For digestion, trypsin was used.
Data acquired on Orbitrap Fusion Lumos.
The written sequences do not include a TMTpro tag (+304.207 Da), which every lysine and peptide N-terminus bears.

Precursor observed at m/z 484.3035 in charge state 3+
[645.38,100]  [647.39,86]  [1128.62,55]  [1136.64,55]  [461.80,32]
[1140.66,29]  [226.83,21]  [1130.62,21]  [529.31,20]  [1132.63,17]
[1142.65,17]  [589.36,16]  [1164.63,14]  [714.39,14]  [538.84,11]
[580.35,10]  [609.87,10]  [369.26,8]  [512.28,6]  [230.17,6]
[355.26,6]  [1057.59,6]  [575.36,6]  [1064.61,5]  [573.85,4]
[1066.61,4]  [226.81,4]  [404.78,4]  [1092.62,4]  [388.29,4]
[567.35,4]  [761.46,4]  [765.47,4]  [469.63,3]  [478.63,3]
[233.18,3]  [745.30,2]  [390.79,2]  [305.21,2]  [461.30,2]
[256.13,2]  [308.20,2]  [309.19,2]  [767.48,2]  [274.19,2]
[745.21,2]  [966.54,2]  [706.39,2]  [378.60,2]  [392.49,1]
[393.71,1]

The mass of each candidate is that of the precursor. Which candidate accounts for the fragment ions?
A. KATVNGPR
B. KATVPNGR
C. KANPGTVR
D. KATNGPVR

C, peptide KANPGTVR.

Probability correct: 98%
Assignments: 274.19 = y2 | 529.31 = y5 | 714.39 = y7 | 369.26 = b1^2 | 404.78 = b2^2 | 461.80 = b3^2 | 538.84 = b5^2 | 589.36 = b6^2 | 512.28 = y5-NH3 | 580.35 = b6-H2O^2 | 478.63 = p-NH3^3 | 305.21 = whole tag